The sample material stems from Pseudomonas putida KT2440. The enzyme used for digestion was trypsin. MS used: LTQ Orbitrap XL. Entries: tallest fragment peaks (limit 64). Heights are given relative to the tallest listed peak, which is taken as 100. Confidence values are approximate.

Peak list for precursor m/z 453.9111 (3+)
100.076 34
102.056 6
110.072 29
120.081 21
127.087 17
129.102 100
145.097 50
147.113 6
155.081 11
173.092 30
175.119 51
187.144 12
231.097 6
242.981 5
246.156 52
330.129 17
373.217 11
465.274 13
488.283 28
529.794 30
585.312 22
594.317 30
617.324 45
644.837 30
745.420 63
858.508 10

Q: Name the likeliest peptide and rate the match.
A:
- ATEEAIKELQ(+0.98)AR - high, 90%

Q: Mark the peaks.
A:
imm E	102.056
a2	145.097
b2-H2O	155.081
b2	173.092
y1	175.119
internal-TE	231.097
y2	246.156
internal-EEA	330.129
y6 2+	373.217
y8 2+	465.274
y4	488.283
y9 2+	529.794
y10-H2O 2+	585.312
y10 2+	594.317
y5	617.324
y11 2+	644.837
y6	745.420
y7	858.508

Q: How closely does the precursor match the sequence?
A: Referenced to the computed m/z of 453.9087, the error is +5.4 ppm.